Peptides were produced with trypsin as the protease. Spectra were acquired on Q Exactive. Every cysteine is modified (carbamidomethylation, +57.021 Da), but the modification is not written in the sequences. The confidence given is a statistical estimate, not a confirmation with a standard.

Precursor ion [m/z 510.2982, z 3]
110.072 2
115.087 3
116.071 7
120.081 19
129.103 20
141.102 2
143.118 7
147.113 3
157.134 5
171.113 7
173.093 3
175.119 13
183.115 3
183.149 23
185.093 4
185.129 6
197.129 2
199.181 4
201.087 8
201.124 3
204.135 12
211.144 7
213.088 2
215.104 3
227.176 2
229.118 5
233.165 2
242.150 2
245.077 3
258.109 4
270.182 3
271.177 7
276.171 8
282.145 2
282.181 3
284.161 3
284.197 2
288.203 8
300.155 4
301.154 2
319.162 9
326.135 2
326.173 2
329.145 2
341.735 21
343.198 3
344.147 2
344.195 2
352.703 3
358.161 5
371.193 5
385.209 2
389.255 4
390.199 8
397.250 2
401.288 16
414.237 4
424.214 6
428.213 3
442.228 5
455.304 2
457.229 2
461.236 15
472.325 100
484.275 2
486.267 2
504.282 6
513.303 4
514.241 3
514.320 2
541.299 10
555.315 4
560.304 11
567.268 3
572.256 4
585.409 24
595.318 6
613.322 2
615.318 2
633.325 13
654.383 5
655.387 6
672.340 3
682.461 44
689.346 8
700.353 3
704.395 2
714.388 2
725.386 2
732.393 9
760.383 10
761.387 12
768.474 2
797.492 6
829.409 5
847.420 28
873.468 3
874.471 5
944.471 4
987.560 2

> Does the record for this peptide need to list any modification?
None.

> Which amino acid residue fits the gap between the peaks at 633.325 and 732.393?
The match is valine (V): gap 99.068, residue mass 99.068.

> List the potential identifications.
FKLDEVDPIAIIR (almost certain)

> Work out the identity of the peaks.
472.325 (y(4)) | 682.461 (y(6)) | 847.420 (b(7)) | 585.409 (y(5)) | 183.149 (internal PI-CO) | 341.735 (y(6) 2+) | 120.081 (imm F) | 401.288 (y(3)) | 633.325 (b(5)) | 175.119 (y(1)) | 732.393 (b(6)) | 276.171 (b(2)) | 288.203 (y(2)) | 271.177 (y(2)-NH3) | 211.144 (internal PI) | 424.214 (b(7) 2+) | 797.492 (y(7)) | 185.129 (internal IA) | 504.282 (b(4)) | 229.118 (internal LD) | 157.134 (internal IA-CO) | 829.409 (b(7)-H2O) | 358.161 (internal LDE) | 513.303 (y(9) 2+) | 199.181 (internal II-CO) | 185.093 (internal DP-CO) | 389.255 (b(3)) | 944.471 (b(8)) | 201.124 (internal LD-CO) | 282.181 (internal PIA) | 245.077 (internal DE) | 215.104 (internal VD) | 457.229 (internal LDEV) | 326.135 (internal DEV-H2O) | 213.088 (internal DP) | 486.267 (b(4)-H2O) | 615.318 (b(5)-H2O) | 704.395 (a(6)) | 326.173 (internal DPI) | 227.176 (internal II) | 344.147 (internal DEV) | 714.388 (b(6)-H2O)
Another precursor seems to contribute: VAAEGIILAEVAADGK/3 at m/z 509.62, with 147.113 (y(1)) | 171.113 (b(2)) | 204.135 (y(2)) | 242.150 (b(3)) | 319.162 (y(3)) | 371.193 (b(4)) | 390.199 (y(4)) | 428.213 (b(5)) | 461.236 (y(5)) | 541.299 (b(6)) | 560.304 (y(6)) | 654.383 (b(7)) | 689.346 (y(7)) | 760.383 (y(8)) | 873.468 (y(9))